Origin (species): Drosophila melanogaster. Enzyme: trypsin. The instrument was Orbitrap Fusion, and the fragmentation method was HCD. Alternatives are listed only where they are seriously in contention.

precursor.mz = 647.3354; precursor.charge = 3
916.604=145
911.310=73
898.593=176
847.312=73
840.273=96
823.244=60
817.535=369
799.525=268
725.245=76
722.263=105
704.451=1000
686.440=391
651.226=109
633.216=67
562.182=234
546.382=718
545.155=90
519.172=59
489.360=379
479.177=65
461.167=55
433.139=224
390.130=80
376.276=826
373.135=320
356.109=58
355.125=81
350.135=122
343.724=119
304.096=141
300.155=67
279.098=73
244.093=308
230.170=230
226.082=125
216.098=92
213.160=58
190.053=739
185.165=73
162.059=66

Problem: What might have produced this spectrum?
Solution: (ac)-M(ox)NEEYDAIVLGTGLK(tmt)
Chance of being right: 99%

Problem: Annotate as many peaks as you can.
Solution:
162.06,a1
185.17,int IV-CO
190.05,b1
213.16,int IV
216.10,int GTG
226.08,int NE-H2O
230.17,tag ion
244.09,int NE
279.10,int YD
300.16,int DAI
304.10,b2
343.72,y5-H2O 2+
350.14,int YDA
355.13,int NEE-H2O
373.14,int NEE
376.28,y1
433.14,b3
479.18,int EYDA
489.36,y2
545.16,b4-NH3
546.38,y3
562.18,b4
686.44,y5-H2O
704.45,y5
725.25,b5
799.53,y6-H2O
817.54,y6
823.24,b6-NH3
840.27,b6
847.31,b7-CH4SO
898.59,y7-H2O
911.31,b7
916.60,y7

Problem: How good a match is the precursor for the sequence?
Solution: Since the calculated m/z is 647.3343, the error works out to +1.7 ppm.

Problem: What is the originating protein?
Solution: Rab GDP dissociation inhibitor (Gdi, Q9VLB7), residues 1 to 15.